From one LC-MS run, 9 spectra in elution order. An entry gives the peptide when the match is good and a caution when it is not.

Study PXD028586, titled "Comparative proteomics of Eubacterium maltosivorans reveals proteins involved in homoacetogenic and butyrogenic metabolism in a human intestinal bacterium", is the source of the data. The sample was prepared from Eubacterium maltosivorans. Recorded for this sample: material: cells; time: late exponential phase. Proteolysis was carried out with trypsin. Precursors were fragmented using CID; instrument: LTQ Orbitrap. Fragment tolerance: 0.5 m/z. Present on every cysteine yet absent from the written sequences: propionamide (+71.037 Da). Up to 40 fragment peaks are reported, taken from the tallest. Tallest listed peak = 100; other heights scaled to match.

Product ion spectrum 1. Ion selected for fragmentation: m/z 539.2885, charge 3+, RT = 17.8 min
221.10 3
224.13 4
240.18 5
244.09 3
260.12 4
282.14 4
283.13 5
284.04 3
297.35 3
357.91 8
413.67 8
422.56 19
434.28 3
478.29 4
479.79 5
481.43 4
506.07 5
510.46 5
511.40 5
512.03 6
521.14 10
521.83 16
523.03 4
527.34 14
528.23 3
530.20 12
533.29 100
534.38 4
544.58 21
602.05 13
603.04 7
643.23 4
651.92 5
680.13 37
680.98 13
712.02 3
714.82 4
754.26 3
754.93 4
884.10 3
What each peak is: 533.29 (p-H2O+++) | 680.13 (y12++) | 544.58 (y4 or y9++) | 422.56 (y7++) | 602.05 (y10++) | 413.67 (b4 or y7-H2O++) | 510.46 (b5-H2O) | 714.82 (y6)
What it could be: {"QKGVDEDEAVKQIR selected as M+1": "99%"}
Protein's organism: Eubacterium maltosivorans

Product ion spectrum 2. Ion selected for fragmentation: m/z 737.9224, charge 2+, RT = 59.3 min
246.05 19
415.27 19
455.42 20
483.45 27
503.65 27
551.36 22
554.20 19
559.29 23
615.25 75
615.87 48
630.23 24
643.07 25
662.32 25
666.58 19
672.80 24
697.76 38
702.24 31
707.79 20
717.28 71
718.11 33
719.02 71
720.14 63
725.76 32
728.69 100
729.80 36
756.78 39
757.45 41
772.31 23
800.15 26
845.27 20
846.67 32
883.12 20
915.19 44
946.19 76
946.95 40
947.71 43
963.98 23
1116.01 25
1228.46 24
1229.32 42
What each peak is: 728.69 (p-H2O++) | 946.19 (y9) | 615.25 (y12++) | 717.28 (y7) | 1229.32 (y12) | 757.45 (b7) | 718.11 (y7 iso1) | 1228.46 (b12) | 845.27 (y8) | 415.27 (b4) | 246.05 (y2)
What it could be: {"MLLGLTKPTSGEVK selected as M+1": "99%"}
Protein's organism: Eubacterium maltosivorans

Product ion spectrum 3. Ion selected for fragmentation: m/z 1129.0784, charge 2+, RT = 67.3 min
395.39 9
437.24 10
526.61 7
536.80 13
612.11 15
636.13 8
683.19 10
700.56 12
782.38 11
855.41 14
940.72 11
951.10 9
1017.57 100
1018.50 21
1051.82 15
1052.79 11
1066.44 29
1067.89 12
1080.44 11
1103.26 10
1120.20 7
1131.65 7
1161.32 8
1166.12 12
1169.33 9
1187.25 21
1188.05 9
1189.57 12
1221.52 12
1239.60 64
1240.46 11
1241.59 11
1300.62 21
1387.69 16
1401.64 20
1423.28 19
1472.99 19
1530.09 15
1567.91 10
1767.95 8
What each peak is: 1017.57 (y9) | 1239.60 (b13) | 1300.62 (y12) | 1018.50 (y9 iso1) | 1401.64 (y13) | 612.11 (b6) | 855.41 (b9) | 1221.52 (b13-H2O) | 1240.46 (b13 iso1) | 1767.95 (b18)
What it could be: {"ALADLKDGATIAVPNDTTNEAR selected as M+1": "90%"}
Protein's organism: Eubacterium maltosivorans

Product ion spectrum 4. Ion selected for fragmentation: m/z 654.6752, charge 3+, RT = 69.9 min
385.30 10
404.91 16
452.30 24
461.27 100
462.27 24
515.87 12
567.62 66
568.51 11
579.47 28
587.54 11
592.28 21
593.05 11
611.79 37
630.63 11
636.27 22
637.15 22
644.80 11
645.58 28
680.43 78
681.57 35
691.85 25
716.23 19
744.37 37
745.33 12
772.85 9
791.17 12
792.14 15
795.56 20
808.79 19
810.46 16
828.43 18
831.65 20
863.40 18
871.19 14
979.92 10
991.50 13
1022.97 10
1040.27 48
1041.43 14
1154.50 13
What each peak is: 461.27 (y8++) | 680.43 (y6) | 567.62 (y10++) | 1040.27 (b9) | 744.37 (y13++) | 611.79 (y16+++) | 681.57 (y6 iso1) | 579.47 (y5) | 691.85 (b12++) | 828.43 (b7) | 810.46 (b7-H2O) | 404.91 (y7++) | 1041.43 (b9 iso1)
What it could be: {"EGWTPKEPDIKTGYLAR selected as M+1": "90%"}
Protein's organism: Eubacterium maltosivorans

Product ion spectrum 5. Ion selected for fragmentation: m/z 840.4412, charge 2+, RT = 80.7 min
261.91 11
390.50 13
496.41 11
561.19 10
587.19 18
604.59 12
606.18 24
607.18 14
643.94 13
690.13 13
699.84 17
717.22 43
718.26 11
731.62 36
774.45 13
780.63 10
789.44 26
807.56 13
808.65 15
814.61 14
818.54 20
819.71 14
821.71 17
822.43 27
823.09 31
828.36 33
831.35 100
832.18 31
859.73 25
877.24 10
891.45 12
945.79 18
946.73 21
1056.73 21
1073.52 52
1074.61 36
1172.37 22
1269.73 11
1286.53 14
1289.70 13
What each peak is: 831.35 (p-H2O++) | 1073.52 (y9) | 717.22 (b6-NH3 or y12++) | 1074.61 (y9 iso1) | 731.62 (y6) | 606.18 (b5) | 1172.37 (y10) | 1286.53 (y11) | 1289.70 (b11) | 774.45 (y13++) | 643.94 (y11++)
What it could be: {"MNFNVQTLNNISKR selected as M+1": "98%"}
Protein's organism: Eubacterium maltosivorans

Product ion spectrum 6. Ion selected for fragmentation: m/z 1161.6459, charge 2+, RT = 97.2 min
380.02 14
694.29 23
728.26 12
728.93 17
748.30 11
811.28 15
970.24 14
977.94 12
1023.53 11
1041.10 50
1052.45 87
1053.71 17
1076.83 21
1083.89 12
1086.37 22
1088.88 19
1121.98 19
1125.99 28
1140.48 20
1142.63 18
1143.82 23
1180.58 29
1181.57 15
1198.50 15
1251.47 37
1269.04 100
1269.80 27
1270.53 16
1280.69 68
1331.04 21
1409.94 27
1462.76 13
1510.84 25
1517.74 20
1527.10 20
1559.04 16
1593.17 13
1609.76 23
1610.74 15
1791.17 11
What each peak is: 1052.45 (y12) | 1280.69 (y14) | 1251.47 (b14-H2O) | 1409.94 (y15) | 1510.84 (y16) | 1609.76 (y17) | 694.29 (b9-H2O) | 811.28 (b10) | 1610.74 (y17 iso1) | 728.26 (y8) | 1023.53 (b12-H2O)
What it could be: {"GAVVAAGSVVTEDIPAGVVVAGSPAK selected as M+1": "60%"}

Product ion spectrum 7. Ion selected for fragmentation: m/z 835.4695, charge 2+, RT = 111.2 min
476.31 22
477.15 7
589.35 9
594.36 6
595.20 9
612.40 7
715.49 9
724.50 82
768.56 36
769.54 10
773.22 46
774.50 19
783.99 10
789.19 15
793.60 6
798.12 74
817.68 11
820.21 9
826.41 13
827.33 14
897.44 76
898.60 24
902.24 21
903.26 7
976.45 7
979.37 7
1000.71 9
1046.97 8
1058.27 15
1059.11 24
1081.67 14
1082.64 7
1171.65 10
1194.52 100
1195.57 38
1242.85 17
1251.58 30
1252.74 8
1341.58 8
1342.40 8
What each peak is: 1194.52 (b11) | 724.50 (b14++) | 897.44 (b8) | 798.12 (b15++) | 773.22 (y8) | 1195.57 (b11 iso1) | 768.56 (b7) | 1251.58 (b12) | 898.60 (b8 iso1) | 476.31 (y5) | 902.24 (y9) | 1242.85 (y12) | 1081.67 (b10) | 826.41 (p-H2O++) | 1171.65 (y11) | 769.54 (b7 iso1) | 595.20 (b6-NH3) | 589.35 (y6) | 1252.74 (b12 iso1) | 1341.58 (y13) | 976.45 (b9-H2O) | 903.26 (y9 iso1) | 477.15 (y5 iso1) | 1082.64 (b10 iso1) | 612.40 (b6) | 594.36 (b6-H2O)
What it could be: {"NTLVALREPSLGPVFG": "99%"}
Error: +2.7 ppm; Protein's organism: Eubacterium maltosivorans

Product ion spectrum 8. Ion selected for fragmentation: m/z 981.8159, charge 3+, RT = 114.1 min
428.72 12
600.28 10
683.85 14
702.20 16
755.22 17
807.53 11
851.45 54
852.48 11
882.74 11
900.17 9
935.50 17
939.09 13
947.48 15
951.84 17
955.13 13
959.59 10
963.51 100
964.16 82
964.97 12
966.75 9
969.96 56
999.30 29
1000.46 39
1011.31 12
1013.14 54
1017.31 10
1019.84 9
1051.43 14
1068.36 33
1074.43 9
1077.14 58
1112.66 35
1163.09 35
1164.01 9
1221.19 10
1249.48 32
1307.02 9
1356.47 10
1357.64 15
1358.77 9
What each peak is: 963.51 (y18++) | 1077.14 (y20++) | 851.45 (y8) | 1013.14 (y19++) | 1163.09 (y22++) | 1112.66 (y21++) | 1249.48 (y24++) | 999.30 (b10-H2O) | 702.20 (b7-NH3) | 947.48 (y9-NH3) | 1357.64 (y26++) | 1051.43 (y10) | 939.09 (y27+++) | 807.53 (b16-H2O++) | 852.48 (y8 iso1) | 1017.31 (b10) | 600.28 (y6-NH3 or b6-H2O) | 1307.02 (y25++) | 900.17 (b9-H2O) | 1074.43 (b11)
What it could be: {"QTTDGDTAQVGPEMAEFLSIPHVTNVGK selected as M+1": "90%"}
Protein's organism: Eubacterium maltosivorans

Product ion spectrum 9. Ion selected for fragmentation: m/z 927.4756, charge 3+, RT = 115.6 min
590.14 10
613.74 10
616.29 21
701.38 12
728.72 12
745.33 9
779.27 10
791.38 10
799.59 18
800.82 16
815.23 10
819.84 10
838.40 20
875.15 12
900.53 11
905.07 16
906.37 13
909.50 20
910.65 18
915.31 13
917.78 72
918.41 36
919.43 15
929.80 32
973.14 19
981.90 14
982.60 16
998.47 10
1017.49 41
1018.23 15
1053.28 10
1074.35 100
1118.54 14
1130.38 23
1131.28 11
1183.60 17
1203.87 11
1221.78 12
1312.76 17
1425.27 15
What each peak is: 1074.35 (y20++) | 917.78 (y17++) | 1017.49 (y19++) | 918.41 (a8) | 616.29 (b5-NH3) | 981.90 (y18++) | 791.38 (y14++) | 590.14 (y5) | 819.84 (y15++)
What it could be: {"QEDFILAEPVGSCTDLVSTIMKPSK selected as M+1": "90%"}
Protein's organism: Eubacterium maltosivorans